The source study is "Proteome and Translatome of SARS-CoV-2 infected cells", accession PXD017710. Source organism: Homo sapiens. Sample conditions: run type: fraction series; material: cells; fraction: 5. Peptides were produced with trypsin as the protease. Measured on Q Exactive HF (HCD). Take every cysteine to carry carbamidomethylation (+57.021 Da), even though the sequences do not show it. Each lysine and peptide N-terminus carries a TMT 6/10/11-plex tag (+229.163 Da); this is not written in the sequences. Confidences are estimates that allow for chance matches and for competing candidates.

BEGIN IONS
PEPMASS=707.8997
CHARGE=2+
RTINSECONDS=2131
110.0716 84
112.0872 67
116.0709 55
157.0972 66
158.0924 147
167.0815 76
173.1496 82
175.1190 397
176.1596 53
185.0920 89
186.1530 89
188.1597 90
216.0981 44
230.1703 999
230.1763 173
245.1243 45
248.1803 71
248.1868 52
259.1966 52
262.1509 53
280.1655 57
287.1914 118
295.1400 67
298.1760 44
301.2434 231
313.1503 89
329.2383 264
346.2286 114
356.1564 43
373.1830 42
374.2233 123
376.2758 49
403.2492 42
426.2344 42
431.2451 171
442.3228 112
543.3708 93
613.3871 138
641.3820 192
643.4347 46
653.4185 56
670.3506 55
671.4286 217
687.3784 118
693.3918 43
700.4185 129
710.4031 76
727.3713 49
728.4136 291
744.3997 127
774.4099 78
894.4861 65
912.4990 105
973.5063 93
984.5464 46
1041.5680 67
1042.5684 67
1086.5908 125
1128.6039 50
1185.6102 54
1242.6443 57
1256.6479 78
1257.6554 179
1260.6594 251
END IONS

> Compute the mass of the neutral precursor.
Neutral mass = 2 × (m/z − 1.00728) = 1413.785 Da.

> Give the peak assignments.
175.1190 -> y1 +R | 262.1509 -> y2 +S | 687.3784 -> y6 | 774.4099 -> y7 +S | 984.5464 -> y9 +PL | 1041.5680 -> y10 +G | 1128.6039 -> y11 +S | 287.1914 -> b1 +G | 374.2233 -> b2 +S | 431.2451 -> b3 +G | 641.3820 -> b5 +PL | 728.4136 -> b6 +S | 912.4990 -> b8 +PS | 158.0924 -> y1-NH3 | 245.1243 -> y2-NH3 | 373.1830 -> y3-NH3 | 670.3506 -> y6-NH3 | 710.4031 -> b6-H2O | 894.4861 -> b8-H2O | 259.1966 -> a1 | 346.2286 -> a2 | 403.2492 -> a3 | 613.3871 -> a5 | 700.4185 -> a6 | 280.1655 -> PLS-H2O internal | 298.1760 -> PLS internal | 426.2344 -> PSIQ internal | 112.0872 -> imm. R-NH3 | 230.1703 -> whole tag | 1042.5684 -> y10 isotope

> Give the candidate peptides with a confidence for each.
GSGPLSPSIQSR
Probability: 0.99
Probably mixed in: VLTQPSQSAVR, 2+, precursor 707.91. Ions: 442.3228 -> b2 | 543.3708 -> b3 | 671.4286 -> b4 | 744.3997 -> y7 | 973.5063 -> y9 | 1086.5908 -> y10